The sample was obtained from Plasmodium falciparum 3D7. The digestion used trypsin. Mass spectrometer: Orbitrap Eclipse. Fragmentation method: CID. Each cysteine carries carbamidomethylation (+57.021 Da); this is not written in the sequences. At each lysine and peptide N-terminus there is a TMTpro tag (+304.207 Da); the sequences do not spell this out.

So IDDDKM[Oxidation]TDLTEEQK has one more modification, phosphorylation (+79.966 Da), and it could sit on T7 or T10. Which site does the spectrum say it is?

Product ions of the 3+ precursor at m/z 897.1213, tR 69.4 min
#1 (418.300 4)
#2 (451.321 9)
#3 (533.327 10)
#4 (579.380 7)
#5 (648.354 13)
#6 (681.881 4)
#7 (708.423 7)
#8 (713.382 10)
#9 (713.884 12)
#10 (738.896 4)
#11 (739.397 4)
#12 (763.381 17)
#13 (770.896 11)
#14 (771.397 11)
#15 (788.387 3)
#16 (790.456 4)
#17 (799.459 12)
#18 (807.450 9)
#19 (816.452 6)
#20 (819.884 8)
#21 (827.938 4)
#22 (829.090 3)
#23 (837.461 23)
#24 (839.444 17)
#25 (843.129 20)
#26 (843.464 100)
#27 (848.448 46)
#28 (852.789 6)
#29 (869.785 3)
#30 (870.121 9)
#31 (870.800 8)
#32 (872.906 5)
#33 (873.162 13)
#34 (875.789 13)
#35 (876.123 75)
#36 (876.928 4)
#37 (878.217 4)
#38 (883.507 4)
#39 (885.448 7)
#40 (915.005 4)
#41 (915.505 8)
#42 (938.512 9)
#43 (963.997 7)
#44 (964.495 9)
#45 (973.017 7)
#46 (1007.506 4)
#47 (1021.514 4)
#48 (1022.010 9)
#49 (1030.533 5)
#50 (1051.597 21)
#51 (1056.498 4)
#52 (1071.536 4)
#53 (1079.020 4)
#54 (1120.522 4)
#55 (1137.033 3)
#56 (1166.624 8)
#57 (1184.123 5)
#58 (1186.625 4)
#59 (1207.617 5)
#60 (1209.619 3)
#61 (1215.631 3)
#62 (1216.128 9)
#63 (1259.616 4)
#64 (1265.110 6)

Take b8++ at 819.884, y5 at 938.512 and y6 at 1051.597: this evidence fits T7 and not T10. IDDDKM[Oxidation]T[Phospho]DLTEEQK, with T7 as the site.

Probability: 99%
Peak annotations: 418.30 b1 | 451.32 y1 | 533.33 b2 | 579.38 y2 | 648.35 b3 | 708.42 y3 | 713.38 b7-H3PO4++ | 713.88 b7-H3PO4++ isotope | 763.38 b4 | 770.90 b8-H3PO4++ | 771.40 b8-H3PO4++ isotope | 819.88 b8++ | 837.46 y4 | 875.79 prec-CH4SO+++ | 915.01 y10-H3PO4++ | 915.51 y10-H3PO4++ isotope | 938.51 y5 | 964.00 y10++ | 964.50 y10++ isotope | 1021.51 y11++ | 1022.01 y11++ isotope | 1051.60 y6 | 1079.02 y12++ | 1166.62 y7